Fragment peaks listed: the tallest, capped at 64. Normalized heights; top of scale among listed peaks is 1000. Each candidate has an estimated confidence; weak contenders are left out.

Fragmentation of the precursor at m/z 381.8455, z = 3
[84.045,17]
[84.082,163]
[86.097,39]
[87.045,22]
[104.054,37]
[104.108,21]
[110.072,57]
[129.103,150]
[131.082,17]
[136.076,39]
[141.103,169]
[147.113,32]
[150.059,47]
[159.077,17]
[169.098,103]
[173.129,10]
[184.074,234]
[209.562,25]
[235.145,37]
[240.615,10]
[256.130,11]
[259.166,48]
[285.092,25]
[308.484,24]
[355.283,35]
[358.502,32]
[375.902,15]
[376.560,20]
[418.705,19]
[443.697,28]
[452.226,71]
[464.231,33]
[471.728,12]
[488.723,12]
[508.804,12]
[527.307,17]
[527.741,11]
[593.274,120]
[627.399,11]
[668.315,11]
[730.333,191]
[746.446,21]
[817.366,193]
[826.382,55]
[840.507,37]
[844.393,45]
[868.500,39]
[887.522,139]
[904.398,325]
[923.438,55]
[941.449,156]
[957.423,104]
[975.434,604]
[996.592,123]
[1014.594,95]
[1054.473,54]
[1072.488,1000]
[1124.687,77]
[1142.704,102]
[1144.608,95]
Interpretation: APASSHERASM (firm, 99%)
PTMs: none
Elemental formula: C45H74N16O17S
Theoretical neutral mass: 1142.5139 Da
Explained intensity: 59%
Backbone bonds with an ion: 9 of 10
Protein's organism: Homo sapiens
Measured neutral mass: 1142.515 Da
Order not shown by the fragments: A9-S10
Peak identities: 84.045 -> Imm-E-H2O; 104.054 -> Imm-M; 110.072 -> Imm-H; 131.082 -> int AS-CO; 141.103 -> a2; 150.059 -> y1; 159.077 -> int AS; 169.098 -> b2; 256.130 -> int PAS; 418.705 -> b8 2+; 443.697 -> y8-H2O 2+; 464.231 -> y4; 527.741 -> y10-H2O 2+; 593.274 -> y5; 730.333 -> y6; 817.366 -> y7; 904.398 -> y8; 957.423 -> y9-H2O; 975.434 -> y9; 1054.473 -> y10-H2O; 1072.488 -> y10

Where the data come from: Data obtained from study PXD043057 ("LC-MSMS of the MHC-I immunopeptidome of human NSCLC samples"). The sample under study is from Homo sapiens. Sample conditions: material: lung tumor tissue; clinical group: non-small cell lung carcinoma; extract: MHC class I immunoprecipitation (W6/32), eluted peptides. These are peptides measured without any protease digest. These spectra were measured on orbitrap.